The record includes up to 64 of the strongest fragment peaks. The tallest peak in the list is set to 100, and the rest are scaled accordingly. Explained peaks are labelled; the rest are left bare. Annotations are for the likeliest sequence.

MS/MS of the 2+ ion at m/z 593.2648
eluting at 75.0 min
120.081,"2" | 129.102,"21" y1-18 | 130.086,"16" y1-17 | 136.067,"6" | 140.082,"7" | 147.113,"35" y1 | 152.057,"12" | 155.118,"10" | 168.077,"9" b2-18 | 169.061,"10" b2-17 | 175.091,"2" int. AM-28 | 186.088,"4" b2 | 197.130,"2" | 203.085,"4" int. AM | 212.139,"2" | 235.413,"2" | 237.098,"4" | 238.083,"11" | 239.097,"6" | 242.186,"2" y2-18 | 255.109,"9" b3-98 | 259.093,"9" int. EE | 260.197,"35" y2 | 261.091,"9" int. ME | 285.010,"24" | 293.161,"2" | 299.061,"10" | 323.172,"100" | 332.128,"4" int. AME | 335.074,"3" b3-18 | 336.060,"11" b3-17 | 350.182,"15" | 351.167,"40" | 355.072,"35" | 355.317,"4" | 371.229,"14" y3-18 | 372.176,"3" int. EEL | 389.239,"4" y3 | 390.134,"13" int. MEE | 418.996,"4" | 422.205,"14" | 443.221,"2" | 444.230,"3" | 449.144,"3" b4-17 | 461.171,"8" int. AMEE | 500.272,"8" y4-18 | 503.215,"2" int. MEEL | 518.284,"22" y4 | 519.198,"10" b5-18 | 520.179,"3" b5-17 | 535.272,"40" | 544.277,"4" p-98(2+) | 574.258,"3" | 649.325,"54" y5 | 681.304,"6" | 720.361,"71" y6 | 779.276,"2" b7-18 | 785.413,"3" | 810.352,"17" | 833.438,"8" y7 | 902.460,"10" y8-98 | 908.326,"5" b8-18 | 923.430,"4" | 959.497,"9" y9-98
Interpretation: QGS[+79.9663]LAMEELK
Confidence in the match: 99%
Mods: phosphorylation on S3; Molecular formula: C46H81N12O20PS; Calculated monoisotopic mass: 1184.5148 Da; From protein: Leukosialin (SPN, P16150); Species: Homo sapiens; Neutral mass: 1184.515 Da

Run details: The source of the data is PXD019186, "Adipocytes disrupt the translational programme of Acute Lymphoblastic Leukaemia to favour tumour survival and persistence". The biological material was derived from Homo sapiens. Sample details: strain: Nalm-6; material: leukaemia cells isolated from co-culture; health: acute lymphoblastic leukaemia; medium: RPMI 1640 with 10% FBS; extract: phosphopeptides (TiO2 enrichment). The sample was digested using trypsin. Tandem mass spectra were obtained on Q Exactive.